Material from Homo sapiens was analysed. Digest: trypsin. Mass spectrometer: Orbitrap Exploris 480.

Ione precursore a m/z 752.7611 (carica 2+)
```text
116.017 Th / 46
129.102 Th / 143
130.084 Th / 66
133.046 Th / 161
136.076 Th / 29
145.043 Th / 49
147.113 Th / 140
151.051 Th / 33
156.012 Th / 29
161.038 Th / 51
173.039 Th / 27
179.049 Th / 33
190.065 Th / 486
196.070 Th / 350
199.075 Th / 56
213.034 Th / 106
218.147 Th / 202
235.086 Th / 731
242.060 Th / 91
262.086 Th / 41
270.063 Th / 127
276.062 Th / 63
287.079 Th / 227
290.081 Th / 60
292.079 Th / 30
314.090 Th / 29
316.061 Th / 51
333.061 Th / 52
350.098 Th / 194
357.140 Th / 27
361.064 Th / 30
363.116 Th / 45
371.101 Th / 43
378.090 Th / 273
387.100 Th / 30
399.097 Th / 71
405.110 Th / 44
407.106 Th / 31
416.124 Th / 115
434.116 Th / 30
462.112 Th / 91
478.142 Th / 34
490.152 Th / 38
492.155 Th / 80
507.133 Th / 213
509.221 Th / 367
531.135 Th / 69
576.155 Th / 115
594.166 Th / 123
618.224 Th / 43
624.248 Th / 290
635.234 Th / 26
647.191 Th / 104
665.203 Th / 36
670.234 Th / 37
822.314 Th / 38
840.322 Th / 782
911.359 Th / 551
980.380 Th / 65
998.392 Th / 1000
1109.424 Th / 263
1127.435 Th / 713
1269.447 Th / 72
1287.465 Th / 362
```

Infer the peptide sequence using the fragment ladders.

Given a precursor m/z of 752.7611 and a charge of 2+, the neutral mass equals 1503.508 Da.

y series, C-terminal end first, starting from the mass of water plus a proton (19.018):
y1 147.113: +128.095 = K
y2 218.147: +71.034 = A
y4 509.221: +291.074 = a mass that would fit C(+57.02) + M
y5 624.248: +115.027 = D
y7 840.322: +216.074 = a mass that would fit D + T, or E + S
y8 911.359: +71.037 = A
y9 998.392: +87.033 = S
y10 1127.435: +129.043 = E
y11 1287.465: +160.030 = C(+57.02)
Spacing between the final y ion and MH+: 217.05 = C(+57.02) with the terminal +57.02

b ladder as read from the N-terminus, with a proton (1.007) as the base:
b? 378.090: +377.083 = a stretch of undetermined residues
b? 507.133: +129.043 = E
b? 594.166: +87.033 = S
b? 665.203: +71.037 = A

Putting the steps together: [Carbamidomethyl]-C[Carbamidomethyl]C[Carbamidomethyl]ESA[gap 216.074]D[gap 291.074]AK. This is not a full sequence.

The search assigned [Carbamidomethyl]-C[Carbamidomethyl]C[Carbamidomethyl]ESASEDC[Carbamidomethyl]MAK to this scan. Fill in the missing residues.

The gap of 216.074 is SE, calculated 216.075.
The gap of 291.074 is C[Carbamidomethyl]M, calculated 291.071.
Peptide mass: 1503.510 Da (calculated).

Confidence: high
Fragment annotation: 998.392 -> y9, 840.322 -> y7, 1127.435 -> y10, 911.359 -> y8, 190.065 -> a1, 509.221 -> y4, 1287.465 -> y11, 624.248 -> y5, 378.090 -> b2, 1109.424 -> y10-H2O, 507.133 -> b3, 218.147 -> y2, 350.098 -> a2, 129.102 -> y1-H2O, 147.113 -> y1, 594.166 -> b4, 576.155 -> b4-H2O, 647.191 -> b5-H2O, 1269.447 -> y11-H2O, 980.380 -> y9-H2O, 290.081 -> internal-C[Carbamidomethyl]E, 363.116 -> internal-C[Carbamidomethyl]MA, 405.110 -> internal-EDC[Carbamidomethyl], 262.086 -> internal-C[Carbamidomethyl]E-CO, 822.314 -> y7-H2O, 665.203 -> b5, 478.142 -> internal-DC[Carbamidomethyl]MA, 407.106 -> internal-DC[Carbamidomethyl]M, 292.079 -> internal-C[Carbamidomethyl]M, 635.234 -> y11-H2O 2+